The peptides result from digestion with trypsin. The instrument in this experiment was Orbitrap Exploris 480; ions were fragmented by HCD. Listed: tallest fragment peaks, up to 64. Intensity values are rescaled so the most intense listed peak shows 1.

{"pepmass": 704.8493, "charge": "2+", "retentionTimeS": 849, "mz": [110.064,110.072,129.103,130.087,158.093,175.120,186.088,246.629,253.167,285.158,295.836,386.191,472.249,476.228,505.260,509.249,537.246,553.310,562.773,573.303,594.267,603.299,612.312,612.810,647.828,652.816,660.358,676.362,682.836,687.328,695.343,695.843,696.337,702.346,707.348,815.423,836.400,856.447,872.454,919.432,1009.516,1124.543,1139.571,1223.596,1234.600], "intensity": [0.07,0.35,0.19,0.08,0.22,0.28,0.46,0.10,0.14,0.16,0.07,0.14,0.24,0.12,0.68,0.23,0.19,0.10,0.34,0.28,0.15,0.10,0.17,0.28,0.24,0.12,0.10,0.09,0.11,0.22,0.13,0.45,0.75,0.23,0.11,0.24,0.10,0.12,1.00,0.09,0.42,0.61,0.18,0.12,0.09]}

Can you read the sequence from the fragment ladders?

The precursor at m/z 704.8493, charge 2+, has a neutral mass of 1407.684 Da.

Starting from water plus a proton (19.018), the y series reads from the C-terminus:
y1 175.120: +156.102 = R
y(n) 472.249: +297.129 = a gap that this step does not resolve
y(n) 573.303: +101.054 = T
y(n) 702.346: +129.043 = E
y(n) 815.423: +113.077 = L/I
y(n) 872.454: +57.031 = G
y(n) 1009.516: +137.062 = H
y(n) 1124.543: +115.027 = D
From the last y ion to the whole peptide (MH+): 284.15 = a gap that may be Q + R (this step gives no order)

Reading the b ions from the N-terminus, with a proton (1.007) as the start:
b2 186.088: +185.081 = a gap that may be A + N, or G + Q (this step gives no order)
b3 285.158: +99.070 = V
b5 537.246: +252.088 = a gap that may be D + H (this step gives no order)
b6 594.267: +57.021 = G
b7 707.348: +113.081 = L/I
b8 836.400: +129.052 = E

Putting the steps together: (185.081 Da)VDHGLET(297.129 Da)R. This is not a full sequence. Each L may be isoleucine.

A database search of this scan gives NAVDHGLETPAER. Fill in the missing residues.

185.081 Da is NA, whose residues add up to 185.080.
297.129 Da is PAE, whose residues add up to 297.132.
Peptide mass: 1407.674 Da (calculated).

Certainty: 99%
Ion assignments: 110.072 is Imm-H | 158.093 is a2 | 175.120 is y1 | 186.088 is b2 | 285.158 is b3 | 472.249 is y4 | 505.260 is y9++ | 509.249 is a5 | 537.246 is b5 | 562.773 is y10++ | 573.303 is y5 | 594.267 is b6 | 603.299 is y11-H2O++ | 612.312 is y11++ | 647.828 is y12++ | 695.843 is precursor-H2O++ | 696.337 is precursor-NH3++ | 702.346 is y6 | 707.348 is b7 | 815.423 is y7 | 836.400 is b8 | 872.454 is y8 | 919.432 is b9-H2O | 1009.516 is y9 | 1124.543 is y10